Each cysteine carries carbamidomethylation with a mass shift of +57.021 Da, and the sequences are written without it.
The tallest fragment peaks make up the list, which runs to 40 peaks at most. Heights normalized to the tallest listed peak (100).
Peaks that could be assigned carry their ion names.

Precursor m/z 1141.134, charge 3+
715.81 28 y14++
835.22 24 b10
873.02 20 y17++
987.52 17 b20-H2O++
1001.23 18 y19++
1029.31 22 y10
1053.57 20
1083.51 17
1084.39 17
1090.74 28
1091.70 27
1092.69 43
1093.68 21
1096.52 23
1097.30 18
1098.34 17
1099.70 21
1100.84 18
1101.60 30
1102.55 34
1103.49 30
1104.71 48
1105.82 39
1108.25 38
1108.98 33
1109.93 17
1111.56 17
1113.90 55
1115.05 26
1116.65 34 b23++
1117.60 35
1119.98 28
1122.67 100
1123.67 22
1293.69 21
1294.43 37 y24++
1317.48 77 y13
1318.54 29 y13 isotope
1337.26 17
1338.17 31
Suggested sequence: EGGGDSSASSPTEEEQEQGEIGACSDEGTAQEGK(+8), probability 0.60
Precursor neutral mass: 3420.380 Da

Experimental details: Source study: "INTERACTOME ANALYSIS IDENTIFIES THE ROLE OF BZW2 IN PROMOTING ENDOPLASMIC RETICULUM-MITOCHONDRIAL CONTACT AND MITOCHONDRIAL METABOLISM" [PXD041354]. The sample was obtained from Homo sapiens. Sample conditions: strain: HEK293; material: cells; genotype: stable BZW2 expression; extract: anti-FLAG immunoprecipitation. Enzyme used for proteolysis: trypsin. Note that the data were acquired on Orbitrap Fusion with CID fragmentation. Fragment m/z values are accurate only to about 0.5.